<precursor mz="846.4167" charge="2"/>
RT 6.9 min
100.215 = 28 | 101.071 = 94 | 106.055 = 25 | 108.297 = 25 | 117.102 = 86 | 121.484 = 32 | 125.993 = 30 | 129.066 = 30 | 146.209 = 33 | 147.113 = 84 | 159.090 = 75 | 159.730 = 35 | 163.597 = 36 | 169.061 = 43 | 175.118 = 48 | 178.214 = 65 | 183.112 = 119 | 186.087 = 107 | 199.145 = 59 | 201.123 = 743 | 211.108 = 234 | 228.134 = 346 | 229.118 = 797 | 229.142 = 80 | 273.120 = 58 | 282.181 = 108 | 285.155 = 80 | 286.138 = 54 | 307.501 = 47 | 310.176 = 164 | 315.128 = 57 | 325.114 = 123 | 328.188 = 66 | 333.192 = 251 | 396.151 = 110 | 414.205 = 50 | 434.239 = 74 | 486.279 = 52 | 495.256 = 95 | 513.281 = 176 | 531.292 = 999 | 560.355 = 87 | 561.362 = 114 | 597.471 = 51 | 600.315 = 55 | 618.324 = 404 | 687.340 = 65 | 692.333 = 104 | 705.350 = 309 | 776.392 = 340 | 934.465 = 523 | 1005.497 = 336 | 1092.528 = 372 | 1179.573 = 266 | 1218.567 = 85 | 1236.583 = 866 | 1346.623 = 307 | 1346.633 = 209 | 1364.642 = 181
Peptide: EVVQGSSASAASSPTWK
Confidence: 99%
Precursor error: +1.5 ppm
Intensity explained: 81%
Cleavages seen: 14 of 16
Measured neutral mass: 1690.819 Da
Order taken from the database: E1-V2, S9-A10
Fragment annotation: 531.292 -> y4+ | 1236.583 -> y13+ | 229.118 -> b2+ | 201.123 -> a2+ | 934.465 -> y9+ | 618.324 -> y5+ | 1092.528 -> y11+ | 228.134 -> VQ internal | 776.392 -> y7+ | 1005.497 -> y10+ | 705.350 -> y6+ | 1179.573 -> y12+ | 333.192 -> y2+ | 211.108 -> b2-H2O+ | 1346.633 -> y14-H2O+ | 1364.642 -> y14+ | 513.281 -> y4-H2O+ | 310.176 -> b3-H2O+ | 186.087 -> QG internal | 495.256 -> b5-H2O+ | 101.071 -> Q immonium | 1218.567 -> y13-H2O+ | 147.113 -> y1+ | 285.155 -> VQG internal | 159.090 -> W immonium | 434.239 -> y3+ | 328.188 -> b3+ | 199.145 -> VV internal | 273.120 -> QGS internal | 600.315 -> y5-H2O+ | 286.138 -> SPT internal

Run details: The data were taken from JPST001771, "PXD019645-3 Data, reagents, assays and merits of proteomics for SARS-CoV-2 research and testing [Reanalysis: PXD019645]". Protease: trypsin. For these measurements the instrument was Orbitrap Fusion Lumos.